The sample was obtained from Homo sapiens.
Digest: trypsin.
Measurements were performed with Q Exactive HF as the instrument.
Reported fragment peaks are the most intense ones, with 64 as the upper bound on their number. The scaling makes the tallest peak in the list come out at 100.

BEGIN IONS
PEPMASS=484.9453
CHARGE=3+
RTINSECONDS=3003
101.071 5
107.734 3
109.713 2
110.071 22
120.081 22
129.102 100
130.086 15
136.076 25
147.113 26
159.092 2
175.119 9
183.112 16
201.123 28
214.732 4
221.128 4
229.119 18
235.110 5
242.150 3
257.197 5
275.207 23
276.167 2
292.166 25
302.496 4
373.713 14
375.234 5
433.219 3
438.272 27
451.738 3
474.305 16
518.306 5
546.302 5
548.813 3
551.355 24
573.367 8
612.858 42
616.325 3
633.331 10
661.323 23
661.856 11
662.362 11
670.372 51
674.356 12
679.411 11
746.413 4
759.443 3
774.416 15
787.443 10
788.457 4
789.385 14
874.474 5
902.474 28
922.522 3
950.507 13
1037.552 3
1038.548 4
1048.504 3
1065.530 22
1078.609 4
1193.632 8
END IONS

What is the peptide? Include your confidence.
{"LDFREIQIYKK": 0.99}

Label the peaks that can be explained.
129.102  y1-H2O
670.372  y10++
612.858  y9++
902.474  b7
201.123  a2
438.272  y3
147.113  y1
292.166  internal-YK
136.076  imm(Y)
551.355  y4
275.207  y2
661.323  b5
120.081  imm(F)
229.119  b2
130.086  y1-NH3
774.416  b6
662.362  y10-NH3++ isotope
661.856  y10-NH3++
679.411  y5
633.331  a5
101.071  imm(Q)
874.474  a7
546.302  internal-FREI
257.197  y2-H2O
433.219  internal-FRE
451.738  b7++
242.150  internal-IQ